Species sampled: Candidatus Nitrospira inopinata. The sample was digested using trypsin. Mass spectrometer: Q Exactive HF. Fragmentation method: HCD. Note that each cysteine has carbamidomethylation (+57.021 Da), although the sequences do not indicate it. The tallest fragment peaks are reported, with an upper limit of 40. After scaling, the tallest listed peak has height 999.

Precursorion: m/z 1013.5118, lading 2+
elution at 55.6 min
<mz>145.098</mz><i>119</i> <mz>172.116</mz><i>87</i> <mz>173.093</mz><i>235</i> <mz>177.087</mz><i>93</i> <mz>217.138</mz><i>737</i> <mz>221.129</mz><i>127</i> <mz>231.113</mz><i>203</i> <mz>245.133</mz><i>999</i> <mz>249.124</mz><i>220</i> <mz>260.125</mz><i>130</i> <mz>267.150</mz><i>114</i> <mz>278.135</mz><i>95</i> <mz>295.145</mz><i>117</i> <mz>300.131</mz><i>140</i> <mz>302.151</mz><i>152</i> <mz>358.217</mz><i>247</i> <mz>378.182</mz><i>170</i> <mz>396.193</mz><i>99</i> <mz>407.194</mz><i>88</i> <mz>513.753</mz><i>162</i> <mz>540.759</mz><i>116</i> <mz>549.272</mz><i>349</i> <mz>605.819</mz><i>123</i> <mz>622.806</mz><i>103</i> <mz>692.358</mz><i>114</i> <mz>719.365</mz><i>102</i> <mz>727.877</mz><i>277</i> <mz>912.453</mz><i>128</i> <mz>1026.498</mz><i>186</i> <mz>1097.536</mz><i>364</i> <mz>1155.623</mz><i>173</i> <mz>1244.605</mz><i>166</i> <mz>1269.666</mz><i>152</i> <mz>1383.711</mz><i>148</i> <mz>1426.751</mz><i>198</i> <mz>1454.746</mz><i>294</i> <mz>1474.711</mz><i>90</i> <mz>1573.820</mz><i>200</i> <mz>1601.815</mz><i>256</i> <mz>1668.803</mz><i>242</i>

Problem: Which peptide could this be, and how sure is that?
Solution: MLLPTDRNTLNNAFFTAS
Est. probability: 99%
Next best: none close

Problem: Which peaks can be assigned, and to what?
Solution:
- 245.133: b2
- 217.138: a2
- 1454.746: b13
- 727.877: b13²⁺
- 1601.815: b14
- 358.217: b3
- 1668.803: y15
- 173.093: int. TA
- 249.124: int. FT
- 231.113: int. FT-H2O
- 1573.820: a14
- 1426.751: a13
- 1155.623: b10
- 378.182: int. FFT-H2O
- 1269.666: b11
- 1383.711: b12
- 300.131: int. NNA
- 260.125: y3-H2O
- 221.129: int. FT-CO
- 145.098: int. TA-CO
- 295.145: int. FF
- 692.358: b12²⁺
- 267.150: int. FF-CO
- 719.365: b13-NH3²⁺
- 396.193: int. FFT
- 278.135: y3
- 177.087: y2
- 407.194: y4-H2O

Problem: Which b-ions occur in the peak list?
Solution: b2, b3, b10, b11, b12, b13 and b14.

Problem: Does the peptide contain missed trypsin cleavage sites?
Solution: 1 missed, following R7.

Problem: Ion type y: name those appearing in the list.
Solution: y2, y3 and y15.

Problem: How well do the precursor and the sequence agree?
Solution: +5.0 ppm, based on a calculated m/z of 1013.5068.